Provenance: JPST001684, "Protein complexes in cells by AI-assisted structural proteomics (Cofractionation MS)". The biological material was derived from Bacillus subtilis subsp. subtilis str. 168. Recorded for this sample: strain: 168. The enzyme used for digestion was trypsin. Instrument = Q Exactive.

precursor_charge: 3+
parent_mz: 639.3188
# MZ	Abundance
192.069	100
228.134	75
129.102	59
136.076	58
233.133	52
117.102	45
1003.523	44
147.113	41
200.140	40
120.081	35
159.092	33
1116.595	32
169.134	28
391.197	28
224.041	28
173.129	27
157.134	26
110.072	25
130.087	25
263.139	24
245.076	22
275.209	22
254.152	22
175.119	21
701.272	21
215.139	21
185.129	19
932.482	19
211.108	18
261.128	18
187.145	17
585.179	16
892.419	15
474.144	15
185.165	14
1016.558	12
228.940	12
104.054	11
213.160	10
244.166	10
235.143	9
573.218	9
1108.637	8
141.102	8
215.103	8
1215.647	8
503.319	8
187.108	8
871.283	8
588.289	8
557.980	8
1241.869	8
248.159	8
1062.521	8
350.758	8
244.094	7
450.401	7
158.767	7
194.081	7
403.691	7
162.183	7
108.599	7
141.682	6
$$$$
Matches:
  VQDENDVLANWEDIKK (secure, 99%)
Mods: none | Calculated monoisotopic mass: 1914.9323 Da | Mass error: +1.2 ppm | Explained intensity: 34% | Backbone bonds with an ion: 8 of 15 | Residues the ladder does not order: V1-Q2, D3-D6, N10-E12, D13-I14
Fragment matches:
y1: 147.113
y2: 275.209
y4: 503.319
y7: 932.482
y8: 1003.523
y9: 1116.595
b2: 228.134
b6: 701.272
y1-H2O: 129.102
y1-NH3: 130.087
b2-NH3: 211.108
a2: 200.140
int. DEND: 474.144
Imm-W: 159.092